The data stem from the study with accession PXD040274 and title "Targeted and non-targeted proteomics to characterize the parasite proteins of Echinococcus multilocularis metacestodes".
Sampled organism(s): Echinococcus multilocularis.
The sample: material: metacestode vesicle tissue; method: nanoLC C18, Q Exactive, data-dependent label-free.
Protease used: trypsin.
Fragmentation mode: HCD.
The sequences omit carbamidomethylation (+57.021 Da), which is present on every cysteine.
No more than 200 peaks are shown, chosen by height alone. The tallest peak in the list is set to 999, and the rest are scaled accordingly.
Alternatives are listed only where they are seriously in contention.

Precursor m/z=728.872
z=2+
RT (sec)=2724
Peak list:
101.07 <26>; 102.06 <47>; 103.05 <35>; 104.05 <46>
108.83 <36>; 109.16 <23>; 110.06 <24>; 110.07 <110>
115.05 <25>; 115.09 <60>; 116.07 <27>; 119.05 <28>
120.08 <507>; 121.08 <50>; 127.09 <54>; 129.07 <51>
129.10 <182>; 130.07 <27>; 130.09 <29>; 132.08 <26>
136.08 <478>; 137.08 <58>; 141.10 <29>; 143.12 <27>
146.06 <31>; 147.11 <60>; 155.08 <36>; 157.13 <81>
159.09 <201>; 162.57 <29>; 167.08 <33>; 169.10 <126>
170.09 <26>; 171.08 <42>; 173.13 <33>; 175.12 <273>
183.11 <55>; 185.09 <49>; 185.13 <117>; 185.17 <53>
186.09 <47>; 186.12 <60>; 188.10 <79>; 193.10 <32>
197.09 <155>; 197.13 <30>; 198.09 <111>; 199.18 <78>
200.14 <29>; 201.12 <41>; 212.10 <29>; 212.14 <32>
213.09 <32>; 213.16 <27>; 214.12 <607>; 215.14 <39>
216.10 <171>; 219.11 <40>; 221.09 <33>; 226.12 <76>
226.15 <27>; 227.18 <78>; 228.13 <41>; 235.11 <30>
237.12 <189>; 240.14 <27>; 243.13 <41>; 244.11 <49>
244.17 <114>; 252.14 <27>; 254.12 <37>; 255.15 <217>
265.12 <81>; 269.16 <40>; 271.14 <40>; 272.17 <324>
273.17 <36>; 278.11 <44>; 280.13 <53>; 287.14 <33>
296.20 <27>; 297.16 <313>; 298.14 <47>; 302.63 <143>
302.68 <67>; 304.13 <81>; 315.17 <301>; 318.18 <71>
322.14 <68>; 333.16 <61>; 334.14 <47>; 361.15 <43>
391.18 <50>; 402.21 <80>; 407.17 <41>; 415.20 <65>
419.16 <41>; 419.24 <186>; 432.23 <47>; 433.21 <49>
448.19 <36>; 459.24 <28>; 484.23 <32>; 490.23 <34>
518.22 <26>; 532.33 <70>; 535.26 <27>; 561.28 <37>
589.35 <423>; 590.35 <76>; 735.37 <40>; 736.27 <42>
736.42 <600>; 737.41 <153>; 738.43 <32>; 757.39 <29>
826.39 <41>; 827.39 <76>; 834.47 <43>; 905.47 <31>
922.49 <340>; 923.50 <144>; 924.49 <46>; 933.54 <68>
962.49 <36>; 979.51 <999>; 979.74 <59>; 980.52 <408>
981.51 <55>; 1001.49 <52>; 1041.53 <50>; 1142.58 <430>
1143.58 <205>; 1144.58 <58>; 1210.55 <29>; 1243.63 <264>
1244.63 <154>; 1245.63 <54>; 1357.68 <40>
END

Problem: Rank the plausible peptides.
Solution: VNTYGWFGLFPR (confident)

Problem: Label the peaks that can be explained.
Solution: 120.08 (imm. F), 121.08 (imm. F M+1), 136.08 (imm. Y), 137.08 (imm. Y M+1), 159.09 (imm. W), 175.12 (y1), 186.12 (a2), 188.10 (int(NT-CO)), 193.10 (int(YG-CO)), 197.09 (b2-NH3), 198.09 (int(NT-H2O)), 214.12 (b2), 216.10 (int(NT)), 221.09 (int(YG)), 237.12 (int(TY-CO)), 244.11 (int(GW)), 255.15 (y2-NH3), 265.12 (int(TY)), 272.17 (y2), 273.17 (y2 M+1), 297.16 (b3-H2O), 298.14 (b3-NH3), 304.13 (int(TYG-H2O)), 315.17 (b3), 318.18 (int(FGL)), 322.14 (int(TYG)), 391.18 (int(GWF)), 402.21 (y3-NH3), 407.17 (int(YGW)), 419.24 (y3), 518.22 (b5-NH3), 532.33 (y4), 589.35 (y5), 590.35 (y5 M+1), 736.42 (y6), 737.41 (y6 M+1), 905.47 (y7-NH3), 922.49 (y7), 923.50 (y7 M+1), 962.49 (y8-NH3), 979.51 (y8), 980.52 (y8 M+1), 981.51 (y8 M+2), 1142.58 (y9), 1143.58 (y9 M+1), 1144.58 (y9 M+2), 1243.63 (y10), 1244.63 (y10 M+1), 1245.63 (y10 M+2)

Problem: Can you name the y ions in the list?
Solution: y1, y2, y3, y4, y5, y6, y7, y8, y9 and y10.

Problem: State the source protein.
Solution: Expressed conserved protein (EmuJ_000332800, A0A068Y0G8), residues 230 to 241.

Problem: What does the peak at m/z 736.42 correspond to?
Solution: m/z 736.42 is assigned as y6, that is, the last 6 residues (FGLFPR), charge 1+.